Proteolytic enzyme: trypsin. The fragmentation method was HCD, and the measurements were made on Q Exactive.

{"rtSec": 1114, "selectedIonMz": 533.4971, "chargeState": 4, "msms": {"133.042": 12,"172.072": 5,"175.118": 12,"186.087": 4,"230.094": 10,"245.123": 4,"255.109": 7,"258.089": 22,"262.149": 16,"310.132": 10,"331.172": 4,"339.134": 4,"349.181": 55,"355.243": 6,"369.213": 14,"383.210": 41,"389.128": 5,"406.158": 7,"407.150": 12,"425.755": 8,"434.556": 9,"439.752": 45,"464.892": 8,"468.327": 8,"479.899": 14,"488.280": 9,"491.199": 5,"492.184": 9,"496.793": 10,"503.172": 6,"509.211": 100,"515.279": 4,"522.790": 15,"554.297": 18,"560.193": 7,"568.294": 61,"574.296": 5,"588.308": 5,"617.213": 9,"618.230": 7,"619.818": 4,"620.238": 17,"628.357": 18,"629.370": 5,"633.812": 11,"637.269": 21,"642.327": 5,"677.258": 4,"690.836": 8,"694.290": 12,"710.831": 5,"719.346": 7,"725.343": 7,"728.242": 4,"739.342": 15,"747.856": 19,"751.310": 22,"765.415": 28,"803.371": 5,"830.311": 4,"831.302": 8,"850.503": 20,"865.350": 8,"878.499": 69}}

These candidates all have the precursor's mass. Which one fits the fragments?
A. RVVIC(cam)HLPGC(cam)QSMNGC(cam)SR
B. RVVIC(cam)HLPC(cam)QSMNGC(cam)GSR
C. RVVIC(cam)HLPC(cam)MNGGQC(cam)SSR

Final answer: C, RVVIC(cam)HLPC(cam)MNGGQC(cam)SSR. Matched b and y ion counts: 11 for A, 11 for B and 23 for C.

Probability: 99%
Fragment matches: 175.118 = y1, 262.149 = y2, 349.181 = y3, 509.211 = y4, 255.109 = y4^2, 637.269 = y5, 694.290 = y6, 751.310 = y7, 865.350 = y8, 355.243 = b3, 468.327 = b4, 628.357 = b5, 765.415 = b6, 383.210 = b6^2, 878.499 = b7, 439.752 = b7^2, 488.280 = b8^2, 568.294 = b9^2, 633.812 = b10^2, 690.836 = b11^2, 719.346 = b12^2, 479.899 = b12^3, 747.856 = b13^2, 245.123 = y2-NH3, 331.172 = y3-H2O, 491.199 = y4-H2O, 492.184 = y4-NH3, 620.238 = y5-NH3, 310.132 = y5-H2O^2, 677.258 = y6-NH3, 339.134 = y6-NH3^2, 618.230 = y11-H2O^2, 710.831 = b12-NH3^2, 739.342 = b13-NH3^2, 803.371 = b14-NH3^2, 850.503 = a7, 172.072 = NG internal, 186.087 = GQ internal, 230.094 = PC(cam)-CO internal, 258.089 = PC(cam) internal, 389.128 = PC(cam)M internal, 503.172 = PC(cam)MN internal, 560.193 = PC(cam)MNG internal, 617.213 = PC(cam)MNGG internal, 133.042 = imm(C(cam))